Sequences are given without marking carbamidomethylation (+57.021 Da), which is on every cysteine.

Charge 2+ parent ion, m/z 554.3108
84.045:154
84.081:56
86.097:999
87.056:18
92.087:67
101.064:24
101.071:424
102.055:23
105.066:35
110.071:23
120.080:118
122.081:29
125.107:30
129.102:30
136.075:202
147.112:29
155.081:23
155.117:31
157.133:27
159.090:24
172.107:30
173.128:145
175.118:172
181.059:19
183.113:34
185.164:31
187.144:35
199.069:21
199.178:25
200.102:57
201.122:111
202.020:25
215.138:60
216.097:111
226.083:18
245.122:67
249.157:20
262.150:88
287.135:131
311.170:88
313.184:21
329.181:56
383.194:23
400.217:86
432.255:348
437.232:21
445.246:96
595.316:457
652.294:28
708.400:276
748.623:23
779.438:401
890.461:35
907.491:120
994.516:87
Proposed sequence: LSQALYGLSR [secure, 99%]
Theoretical neutral mass: 1106.6084 Da
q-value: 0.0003
Residues the ladder does not order: L1-S2, G7-L8
Interpreted peaks: 175.118 = y1 | 262.150 = y2 | 432.255 = y4 | 595.316 = y5 | 708.400 = y6 | 779.438 = y7 | 907.491 = y8 | 201.122 = b2 | 329.181 = b3 | 400.217 = b4 | 245.122 = y2-NH3 | 890.461 = y8-NH3 | 445.246 = y8-H2O²⁺ | 183.113 = b2-H2O | 311.170 = b3-H2O | 383.194 = b4-NH3 | 173.128 = a2 | 172.107 = internal QA-CO | 200.102 = internal QA | 216.097 = internal SQ | 287.135 = internal SQA | 313.184 = internal QAL | 84.045 = Q-NH3 immonium | 86.097 = L/I immonium | 101.071 = Q immonium | 136.075 = Y immonium

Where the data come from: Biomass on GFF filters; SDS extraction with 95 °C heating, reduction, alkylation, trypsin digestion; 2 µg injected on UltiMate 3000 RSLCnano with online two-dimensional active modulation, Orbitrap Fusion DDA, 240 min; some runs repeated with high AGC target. Proteins were proteolysed with trypsin. The peptides were measured on Orbitrap Fusion.